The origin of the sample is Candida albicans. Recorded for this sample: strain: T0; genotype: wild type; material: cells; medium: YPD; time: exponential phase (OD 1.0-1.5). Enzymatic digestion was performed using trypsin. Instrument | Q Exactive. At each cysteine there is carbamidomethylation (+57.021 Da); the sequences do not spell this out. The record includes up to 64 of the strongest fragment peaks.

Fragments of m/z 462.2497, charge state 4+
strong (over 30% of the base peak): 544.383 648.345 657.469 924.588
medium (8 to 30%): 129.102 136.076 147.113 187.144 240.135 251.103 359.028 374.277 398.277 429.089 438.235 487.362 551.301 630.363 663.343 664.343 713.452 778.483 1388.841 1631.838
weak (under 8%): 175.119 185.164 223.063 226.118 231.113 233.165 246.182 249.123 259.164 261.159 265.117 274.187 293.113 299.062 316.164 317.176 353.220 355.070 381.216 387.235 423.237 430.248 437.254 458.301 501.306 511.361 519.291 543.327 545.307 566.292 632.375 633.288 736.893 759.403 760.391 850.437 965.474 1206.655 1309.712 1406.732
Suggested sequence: TIPQAEKLDSMLESRK [high, 90%]
Modifications: none; Matched intensity: 16%; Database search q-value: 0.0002; Source protein: Adenylate kinase (ADK1, Q5A4Q1); Protein positions: 123-138; Taxon: Candida albicans; Neutral mass: 1844.970 Da
Interpreted peaks:
| m/z | ion |
|---|---|
| 129.102 | y1-H2O |
| 147.113 | y1 |
| 187.144 | a2 |
| 519.291 | y4 |
| 632.375 | y5 |
| 664.343 | b12++ |
| 850.437 | y7 |
| 965.474 | y8 |
| 1206.655 | y10 |
| 1406.732 | y12 |
| 1631.838 | y14 |